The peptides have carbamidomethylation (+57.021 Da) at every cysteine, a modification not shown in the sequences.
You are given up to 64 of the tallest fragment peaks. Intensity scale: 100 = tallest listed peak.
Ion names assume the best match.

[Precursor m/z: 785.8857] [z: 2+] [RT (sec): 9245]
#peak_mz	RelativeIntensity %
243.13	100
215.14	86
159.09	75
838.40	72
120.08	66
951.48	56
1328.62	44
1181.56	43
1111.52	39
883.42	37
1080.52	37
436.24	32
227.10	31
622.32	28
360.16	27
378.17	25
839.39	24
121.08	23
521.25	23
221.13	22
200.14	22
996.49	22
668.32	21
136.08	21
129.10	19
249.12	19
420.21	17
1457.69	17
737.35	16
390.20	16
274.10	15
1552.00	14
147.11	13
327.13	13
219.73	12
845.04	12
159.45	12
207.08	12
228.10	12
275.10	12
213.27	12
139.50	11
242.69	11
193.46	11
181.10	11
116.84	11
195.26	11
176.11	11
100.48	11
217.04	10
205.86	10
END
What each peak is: 147.11 [y1 +K], 436.24 [y4 +STT], 622.32 [y5 +W], 737.35 [y6 +D], 838.40 [y7 +T], 951.48 [y8 +I], 1080.52 [y9 +E], 1181.56 [y10 +T], 1328.62 [y11 +F], 1457.69 [y12 +E], 243.13 [b2 +IE], 390.20 [b3 +F], 129.10 [y1-H2O], 215.14 [a2], 221.13 [int(FT-CO)], 249.12 [int(FT)], 360.16 [int(EFT-H2O)], 378.17 [int(EFT)], 120.08 [imm(F)], 159.09 [imm(W)]
Sequences that fit:
1) IEFTEITDWSTTK (prob. 99%)
Modified residues: none
Chemical formula: C71H107N15O25
Intensity explained: 61%
Bonds covered: 10 of 12
Protein: EF1Bgamma class glutathione S-transferase (EF1Bgamma4, A9T682)

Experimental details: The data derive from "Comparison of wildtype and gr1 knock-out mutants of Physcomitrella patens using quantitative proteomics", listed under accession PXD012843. Sample origin: Physcomitrium patens. Experimental condition: material: protonema; treatment: high light; time: 1 h; mixed genotypes: wild type background (plastid roGFP2 sensor line) and gr1 knockout. Proteolytic enzyme: trypsin. For these measurements the instrument was Q Exactive and fragmentation was done by HCD.